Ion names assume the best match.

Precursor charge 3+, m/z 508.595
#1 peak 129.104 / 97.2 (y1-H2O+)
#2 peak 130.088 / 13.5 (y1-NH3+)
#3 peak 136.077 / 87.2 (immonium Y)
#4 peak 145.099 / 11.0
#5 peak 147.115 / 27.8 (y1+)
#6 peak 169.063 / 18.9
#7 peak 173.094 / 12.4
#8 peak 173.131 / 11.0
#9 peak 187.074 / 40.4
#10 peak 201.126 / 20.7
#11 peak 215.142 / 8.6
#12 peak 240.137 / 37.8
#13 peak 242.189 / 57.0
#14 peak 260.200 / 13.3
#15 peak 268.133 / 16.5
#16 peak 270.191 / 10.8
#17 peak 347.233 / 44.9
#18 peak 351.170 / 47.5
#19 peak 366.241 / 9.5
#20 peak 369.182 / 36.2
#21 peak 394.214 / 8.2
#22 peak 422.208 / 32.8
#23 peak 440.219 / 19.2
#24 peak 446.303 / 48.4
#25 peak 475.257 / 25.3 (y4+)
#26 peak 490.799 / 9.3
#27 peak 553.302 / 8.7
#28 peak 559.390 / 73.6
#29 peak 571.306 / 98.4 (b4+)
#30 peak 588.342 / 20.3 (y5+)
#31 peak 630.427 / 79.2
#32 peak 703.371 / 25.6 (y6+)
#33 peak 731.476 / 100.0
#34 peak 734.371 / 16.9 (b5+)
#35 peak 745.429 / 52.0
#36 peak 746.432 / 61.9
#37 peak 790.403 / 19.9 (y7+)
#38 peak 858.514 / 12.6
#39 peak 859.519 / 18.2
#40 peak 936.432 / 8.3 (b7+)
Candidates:
- RLWDYSDIDNVK [99%]
Formula: C68H102N18O22 | Intensity explained: 32% | Bonds covered: 6 of 11 | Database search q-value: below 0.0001 | Neutral mass: 1522.763 Da | Residues whose order the peaks leave open: R1-D4, D9-V11
Likely interfering peptide: EGVTAIVSIK (2+, m/z 508.81): b2+ 187.074, y2+ 260.200, y3+ 347.233, y4+ 446.303, y5+ 559.390, y6+ 630.427, y7+ 731.476

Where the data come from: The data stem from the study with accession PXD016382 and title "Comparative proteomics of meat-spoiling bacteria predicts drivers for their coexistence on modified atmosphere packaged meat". Sample details: material: bacterial cells; medium: meat simulation medium; time: exponential growth phase. enzyme=trypsin. The spectra come from Q Exactive HF-X, and fragmentation was by HCD.